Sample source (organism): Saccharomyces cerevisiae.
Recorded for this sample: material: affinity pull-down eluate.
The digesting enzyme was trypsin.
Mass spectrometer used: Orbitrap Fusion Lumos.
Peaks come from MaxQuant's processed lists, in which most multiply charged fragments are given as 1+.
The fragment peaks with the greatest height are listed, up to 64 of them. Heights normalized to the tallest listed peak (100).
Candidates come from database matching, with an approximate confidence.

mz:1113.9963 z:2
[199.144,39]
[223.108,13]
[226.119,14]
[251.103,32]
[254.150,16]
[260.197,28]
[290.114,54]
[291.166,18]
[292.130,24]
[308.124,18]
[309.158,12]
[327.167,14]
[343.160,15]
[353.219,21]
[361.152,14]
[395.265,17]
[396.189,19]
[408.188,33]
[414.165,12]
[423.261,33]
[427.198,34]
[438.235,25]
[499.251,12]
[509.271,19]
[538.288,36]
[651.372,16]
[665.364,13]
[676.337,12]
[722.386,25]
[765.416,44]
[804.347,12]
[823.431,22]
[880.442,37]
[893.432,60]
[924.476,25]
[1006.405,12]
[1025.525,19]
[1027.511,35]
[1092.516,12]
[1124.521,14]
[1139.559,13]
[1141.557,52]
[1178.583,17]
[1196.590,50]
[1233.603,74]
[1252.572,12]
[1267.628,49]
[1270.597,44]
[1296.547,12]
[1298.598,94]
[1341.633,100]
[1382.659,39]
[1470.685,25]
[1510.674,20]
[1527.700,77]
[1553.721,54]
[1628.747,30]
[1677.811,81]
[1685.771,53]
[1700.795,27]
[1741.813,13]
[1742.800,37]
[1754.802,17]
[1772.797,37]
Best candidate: YSGFSGTGEAENFDNLDYLK
P(correct): 0.99
PTMs: none
Calculated mass: 2225.9753 Da
Precursor mass error: +1.2 ppm
From protein: Cleavage factor two protein 2 (CFT2, Q12102)
Location: 615-634
Fragment assignments:
223.108: a2
251.103: b2
260.197: y2
290.114: b3-H2O
292.130: int SGF
308.124: b3
343.160: int DNL
423.261: y3
538.288: y4
651.372: y5
765.416: y6
880.442: y7
1027.511: y8
1124.521: y9-NH3
1141.557: y9
1270.597: y10
1341.633: y11
1470.685: y12
1510.674: y13-NH3
1527.700: y13
1628.747: y14
1685.771: y15
1754.802: y16-H2O
1772.797: y16